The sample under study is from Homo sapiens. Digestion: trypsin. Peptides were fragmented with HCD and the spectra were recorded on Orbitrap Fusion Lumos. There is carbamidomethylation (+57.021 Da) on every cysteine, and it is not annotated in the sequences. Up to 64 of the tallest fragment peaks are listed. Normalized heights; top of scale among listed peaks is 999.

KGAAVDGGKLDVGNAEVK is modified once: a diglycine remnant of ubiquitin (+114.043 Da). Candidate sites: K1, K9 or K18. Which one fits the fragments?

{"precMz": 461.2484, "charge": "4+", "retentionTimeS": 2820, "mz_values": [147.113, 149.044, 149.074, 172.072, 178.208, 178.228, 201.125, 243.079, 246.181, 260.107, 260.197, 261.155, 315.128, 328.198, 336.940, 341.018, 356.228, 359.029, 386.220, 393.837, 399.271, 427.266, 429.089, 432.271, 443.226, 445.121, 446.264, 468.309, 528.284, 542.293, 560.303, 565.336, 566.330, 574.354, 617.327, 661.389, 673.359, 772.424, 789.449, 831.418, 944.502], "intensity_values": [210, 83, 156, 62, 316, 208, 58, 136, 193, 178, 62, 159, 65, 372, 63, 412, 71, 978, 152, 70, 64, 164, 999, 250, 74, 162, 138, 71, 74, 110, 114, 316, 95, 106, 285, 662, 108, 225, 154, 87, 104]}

The modified residue is K9: KGAAVDGGK(+114.04)LDVGNAEVK. The site that agrees with b4 at 328.198 and b5 at 427.266 is K9 and not K1. What is seen for y1 at 147.113, y2 at 246.181 and y6 at 617.327 fits K9 and does not fit K18.

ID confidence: 0.99
What each peak is: 147.113 y1 | 246.181 y2 | 315.128 NAE internal | 328.198 b4 | 399.271 a5 | 427.266 b5 | 446.264 y4 | 542.293 b6 | 560.303 y5 | 617.327 y6 | 831.418 y8 | 944.502 y9